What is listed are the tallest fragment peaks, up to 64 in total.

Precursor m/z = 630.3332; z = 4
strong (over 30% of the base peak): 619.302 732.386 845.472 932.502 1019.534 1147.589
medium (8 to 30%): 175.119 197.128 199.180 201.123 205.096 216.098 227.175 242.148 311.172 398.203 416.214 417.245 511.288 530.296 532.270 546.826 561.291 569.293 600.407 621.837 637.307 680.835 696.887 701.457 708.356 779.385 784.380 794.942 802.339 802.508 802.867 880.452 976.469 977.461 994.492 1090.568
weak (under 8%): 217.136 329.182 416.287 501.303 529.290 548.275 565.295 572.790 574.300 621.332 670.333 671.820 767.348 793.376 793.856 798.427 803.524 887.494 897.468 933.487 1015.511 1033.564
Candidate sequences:
1. ILQHSHGIEEESQDLTTALGLVK, good
Intensity explained: 12%
Cleavages seen: 8 of 22
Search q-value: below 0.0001
From protein: Rho guanine nucleotide exchange factor 2 (Arhgef2, G3HGA3)
Organism: Cricetulus griseus
Fragment matches: a2 (199.180); b2 (227.175); y4 (416.287); b10(2+) (572.790); y6 (600.407); b11(2+) (637.307); b12-H2O(2+) (671.820); b12(2+) (680.835); y7 (701.457); b14-H2O(2+) (793.376); b14-NH3(2+) (793.856); y8 (802.508)
Probable second peptide in the scan: IGASSLLSDIER (2+), giving y1 (175.119); b3 (242.148); b4 (329.182); b5 (416.214); y3 (417.245); y4 (532.270); y5 (619.302); y6 (732.386); y7 (845.472); y8 (932.502); y9 (1019.534); y10 (1090.568); y11 (1147.589)

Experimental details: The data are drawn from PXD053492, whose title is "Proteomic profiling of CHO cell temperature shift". The specimen is from Cricetulus griseus. Sample conditions: strain: CHO-K1 (monoclonal antibody producing); material: cells; medium: SFM-II; treatment: 37 °C (no shift). The proteins had been digested by trypsin. Spectra were acquired by HCD fragmentation; the instrument was Orbitrap Eclipse.